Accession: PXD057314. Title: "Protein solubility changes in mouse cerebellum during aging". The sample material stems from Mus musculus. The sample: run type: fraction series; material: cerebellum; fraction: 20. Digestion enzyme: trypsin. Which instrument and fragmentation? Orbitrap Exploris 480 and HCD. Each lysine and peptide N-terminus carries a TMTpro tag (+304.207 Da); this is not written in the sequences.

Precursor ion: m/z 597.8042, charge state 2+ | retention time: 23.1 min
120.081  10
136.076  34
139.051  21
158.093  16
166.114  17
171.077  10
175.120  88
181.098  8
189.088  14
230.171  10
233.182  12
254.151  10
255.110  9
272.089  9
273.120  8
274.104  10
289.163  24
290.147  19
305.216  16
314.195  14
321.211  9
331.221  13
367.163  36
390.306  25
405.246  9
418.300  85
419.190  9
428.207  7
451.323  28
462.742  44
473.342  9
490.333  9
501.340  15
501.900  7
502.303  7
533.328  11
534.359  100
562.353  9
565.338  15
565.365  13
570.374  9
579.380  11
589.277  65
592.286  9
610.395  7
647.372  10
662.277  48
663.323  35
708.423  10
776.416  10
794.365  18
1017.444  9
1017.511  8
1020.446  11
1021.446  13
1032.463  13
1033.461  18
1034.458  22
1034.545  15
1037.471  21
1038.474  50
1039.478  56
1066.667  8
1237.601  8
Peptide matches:
  LDNEEDR (0.99)
Monoisotopic mass: 1193.5849 Da
Precursor error: +7.5 ppm
Intensity explained: 27%
Bond coverage: 6 of 6
Species: Mus musculus
Measured neutral mass: 1193.594 Da
Ions assigned: y1-NH3+ (158.093), y1+ (175.120), y2-NH3+ (273.120), y2+ (290.147), cleaved tag (305.216), a1+ (390.306), b1+ (418.300), y3+ (419.190), b2+ (533.328), b3+ (647.372), y5+ (662.277), b4+ (776.416)